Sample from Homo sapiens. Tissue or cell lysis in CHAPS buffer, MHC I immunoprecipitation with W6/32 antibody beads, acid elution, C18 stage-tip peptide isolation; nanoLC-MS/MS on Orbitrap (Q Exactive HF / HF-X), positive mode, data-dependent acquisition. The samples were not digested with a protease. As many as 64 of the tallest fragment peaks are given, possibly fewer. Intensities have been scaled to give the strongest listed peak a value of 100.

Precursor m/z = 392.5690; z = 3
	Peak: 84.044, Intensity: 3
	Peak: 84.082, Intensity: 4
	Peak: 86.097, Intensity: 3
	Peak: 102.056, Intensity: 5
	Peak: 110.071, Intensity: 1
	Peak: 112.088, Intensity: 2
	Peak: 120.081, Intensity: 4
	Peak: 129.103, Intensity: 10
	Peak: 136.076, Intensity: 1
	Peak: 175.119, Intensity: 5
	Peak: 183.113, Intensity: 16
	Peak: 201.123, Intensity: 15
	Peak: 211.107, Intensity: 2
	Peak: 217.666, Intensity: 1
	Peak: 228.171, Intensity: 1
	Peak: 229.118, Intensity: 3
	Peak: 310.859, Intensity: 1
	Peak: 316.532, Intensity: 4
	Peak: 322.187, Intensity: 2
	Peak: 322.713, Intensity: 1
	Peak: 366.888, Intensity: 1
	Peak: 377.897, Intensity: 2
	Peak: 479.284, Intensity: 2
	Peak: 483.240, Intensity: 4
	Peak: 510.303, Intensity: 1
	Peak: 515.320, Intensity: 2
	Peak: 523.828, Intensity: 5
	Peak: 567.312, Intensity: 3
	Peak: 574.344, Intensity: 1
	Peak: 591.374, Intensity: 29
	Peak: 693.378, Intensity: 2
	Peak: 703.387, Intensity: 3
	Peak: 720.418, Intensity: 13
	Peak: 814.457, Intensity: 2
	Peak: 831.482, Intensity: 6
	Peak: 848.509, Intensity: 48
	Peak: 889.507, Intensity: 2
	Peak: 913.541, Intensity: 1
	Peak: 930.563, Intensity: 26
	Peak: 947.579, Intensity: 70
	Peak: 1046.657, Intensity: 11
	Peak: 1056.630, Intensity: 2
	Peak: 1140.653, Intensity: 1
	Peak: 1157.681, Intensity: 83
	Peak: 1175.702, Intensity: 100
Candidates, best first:
- EVVKEIRFR, 99%
Molecular formula: C53H90N16O14
Theoretical neutral mass: 1174.6822 Da
Bond coverage: 7 of 8
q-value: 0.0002
Fragment annotation:
| m/z | ion |
|---|---|
| 84.044 | Imm-E-H2O |
| 84.082 | Imm-K-NH3 |
| 86.097 | Imm-L/I |
| 102.056 | a1 |
| 112.088 | Imm-R-NH3 |
| 120.081 | Imm-F |
| 175.119 | y1 |
| 201.123 | a2 |
| 211.107 | b2-H2O |
| 228.171 | int VK |
| 229.118 | b2 |
| 316.532 | y7+++ |
| 322.187 | y2 |
| 515.320 | y8-NH3++ |
| 523.828 | y8++ |
| 567.312 | b5-H2O |
| 574.344 | y4-NH3 |
| 591.374 | y4 |
| 703.387 | y5-NH3 |
| 720.418 | y5 |
| 831.482 | y6-NH3 |
| 848.509 | y6 |
| 930.563 | y7-NH3 |
| 947.579 | y7 |
| 1046.657 | y8 |